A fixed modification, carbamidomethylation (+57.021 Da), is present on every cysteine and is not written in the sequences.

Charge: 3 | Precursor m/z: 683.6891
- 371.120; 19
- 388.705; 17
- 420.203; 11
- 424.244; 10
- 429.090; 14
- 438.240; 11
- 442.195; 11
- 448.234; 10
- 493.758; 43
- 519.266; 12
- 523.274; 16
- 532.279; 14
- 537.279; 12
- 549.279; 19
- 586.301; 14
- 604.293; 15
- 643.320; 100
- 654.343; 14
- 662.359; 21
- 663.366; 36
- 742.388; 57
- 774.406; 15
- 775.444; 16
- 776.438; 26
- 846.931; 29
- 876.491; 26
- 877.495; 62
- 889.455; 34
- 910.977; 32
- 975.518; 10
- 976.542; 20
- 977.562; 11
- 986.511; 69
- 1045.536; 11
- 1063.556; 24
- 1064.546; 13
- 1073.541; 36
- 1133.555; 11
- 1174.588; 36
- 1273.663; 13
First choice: VEKPGHQVTSPFVGTFYR - 99%
Modified residues: none
Chemical formula: C95H141N25O26
Precursor error: -1.2 ppm
Explained intensity: 64%
Bond coverage: 10 of 17
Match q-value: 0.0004
Neutral mass: 2048.045 Da
Specificity: one end was not made by the enzyme
Order taken from the database: V1-E2, P4-Q7, T15-R18
Labelled peaks:
- 388.705: b7 2+
- 420.203: int(PGHQ)
- 438.240: b8 2+
- 493.758: y8 2+
- 519.266: int(PGHQV)
- 523.274: b10-H2O 2+
- 532.279: b10 2+
- 537.279: y9 2+
- 586.301: y4
- 643.320: y5
- 654.343: b12 2+
- 742.388: y6
- 774.406: b15-NH3 2+
- 846.931: y15 2+
- 889.455: y7
- 910.977: y16 2+
- 986.511: y8
- 1045.536: b10-H2O
- 1063.556: b10
- 1073.541: y9
- 1174.588: y10
- 1273.663: y11

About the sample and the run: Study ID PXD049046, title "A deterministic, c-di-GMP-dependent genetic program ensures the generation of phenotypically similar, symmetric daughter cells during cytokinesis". The biological material was derived from Myxococcus xanthus. Recorded for this sample: material: cells; treatment: biotin 100 µM and cephalexin 35 µg/ml; time: 4 h; medium: 1% CTT liquid medium; extract: streptavidin enrichment of biotinylated proteins, on-bead tryptic digest. The digesting enzyme was trypsin. Instrument: Orbitrap Exploris 480, HCD.